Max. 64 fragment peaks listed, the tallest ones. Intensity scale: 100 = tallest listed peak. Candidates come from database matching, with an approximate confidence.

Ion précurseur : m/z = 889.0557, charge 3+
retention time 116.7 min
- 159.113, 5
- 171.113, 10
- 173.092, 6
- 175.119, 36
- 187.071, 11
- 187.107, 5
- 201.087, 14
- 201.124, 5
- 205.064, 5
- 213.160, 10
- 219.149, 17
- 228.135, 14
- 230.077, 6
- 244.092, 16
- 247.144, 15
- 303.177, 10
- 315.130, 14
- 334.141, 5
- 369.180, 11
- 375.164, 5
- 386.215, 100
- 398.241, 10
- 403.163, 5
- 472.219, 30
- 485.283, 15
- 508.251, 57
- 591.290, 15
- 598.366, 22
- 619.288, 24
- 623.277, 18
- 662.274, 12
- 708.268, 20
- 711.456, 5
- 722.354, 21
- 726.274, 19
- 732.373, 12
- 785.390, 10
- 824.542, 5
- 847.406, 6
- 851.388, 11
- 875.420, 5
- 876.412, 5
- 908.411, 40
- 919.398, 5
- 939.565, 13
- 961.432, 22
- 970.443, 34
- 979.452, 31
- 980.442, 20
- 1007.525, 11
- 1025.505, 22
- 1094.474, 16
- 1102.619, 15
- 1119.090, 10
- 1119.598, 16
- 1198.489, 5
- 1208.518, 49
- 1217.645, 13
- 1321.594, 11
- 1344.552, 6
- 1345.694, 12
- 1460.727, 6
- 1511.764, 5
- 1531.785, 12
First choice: M[+15.9949]GTEGAYPPYNFINDAGEVDGFER
Probability: 99%
PTMs: oxidation on M1; Share of listed intensity explained: 47%; Cleavages seen: 11 of 23; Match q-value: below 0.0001; Protein: His/Glu/Gln/Arg/opine family ABC transporter, periplasmic His/Glu/Gln/Arg/opine family-binding protein (SPO1306, Q5LTV6); Protein positions: 55-78; Organism: Ruegeria pomeroyi; Order taken from the database: M1-G2, T3-Y7, P8-F12, E18-V19, G21-E23
Labelled peaks: 175.119 -> y1; 205.064 -> b2; 244.092 -> internal DAG; 334.141 -> internal GFE; 375.164 -> internal PYN; 472.219 -> internal PPYN; 508.251 -> y4; 619.288 -> internal PPYNF; 623.277 -> y5; 662.274 -> b7-CH4SO; 708.268 -> b7-H2O; 726.274 -> b7; 732.373 -> internal PPYNFI; 851.388 -> y7; 908.411 -> y8; 961.432 -> y9-H2O; 970.443 -> y17++; 979.452 -> y9; 1094.474 -> y10; 1208.518 -> y11; 1321.594 -> y12; 1344.552 -> b12

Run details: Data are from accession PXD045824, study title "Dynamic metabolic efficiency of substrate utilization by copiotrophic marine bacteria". Organisms in this study: Alteromonas macleodii and Ruegeria pomeroyi DSS-3. Conditions of this sample: strain: DSS-3; material: cells; medium: acetate. Cleavage enzyme: trypsin. Run on Orbitrap Fusion.